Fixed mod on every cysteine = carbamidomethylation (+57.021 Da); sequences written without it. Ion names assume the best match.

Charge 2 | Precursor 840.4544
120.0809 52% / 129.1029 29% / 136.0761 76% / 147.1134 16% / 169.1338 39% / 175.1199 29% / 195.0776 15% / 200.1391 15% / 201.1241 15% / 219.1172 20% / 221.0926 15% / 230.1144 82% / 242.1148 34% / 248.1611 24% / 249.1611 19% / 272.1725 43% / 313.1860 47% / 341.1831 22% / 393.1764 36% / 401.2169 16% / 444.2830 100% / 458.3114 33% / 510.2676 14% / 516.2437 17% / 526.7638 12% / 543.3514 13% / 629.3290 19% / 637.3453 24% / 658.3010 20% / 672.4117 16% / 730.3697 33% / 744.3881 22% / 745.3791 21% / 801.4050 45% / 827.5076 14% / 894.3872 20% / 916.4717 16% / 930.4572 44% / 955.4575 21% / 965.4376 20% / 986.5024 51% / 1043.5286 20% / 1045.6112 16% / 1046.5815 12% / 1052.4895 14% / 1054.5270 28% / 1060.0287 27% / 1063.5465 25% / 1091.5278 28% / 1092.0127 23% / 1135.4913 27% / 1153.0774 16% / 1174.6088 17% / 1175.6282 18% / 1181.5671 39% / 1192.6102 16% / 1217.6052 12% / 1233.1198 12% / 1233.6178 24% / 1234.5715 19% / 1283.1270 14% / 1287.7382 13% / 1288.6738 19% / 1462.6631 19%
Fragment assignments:
ion	m/z
y(1) +K	147.1134
y(2) +T	248.1611
y(4) +PV	444.2830
y(5) +V	543.3514
y(8) +GNI	827.5076
y(10) +FA	1045.6112
y(12) +LE	1287.7382
b(2) +TQ	230.1144
b(3) +Y	393.1764
y(1)-H2O	129.1029
immonium F	120.0809
immonium Y	136.0761
Possible peptides: {"TQYLEFAGNIVPVTK": "near certain, 99%"}
Molecular formula: C78H122N18O23
Theoretical neutral mass: 1678.8930 Da
Bond coverage: 8 of 14
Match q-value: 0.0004
Order not fixed by the main ion series: T1-Q2, L4-E5, F6-A7, G8-I10, P12-V13

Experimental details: Cleaved with trypsin. MS used: Q Exactive HF.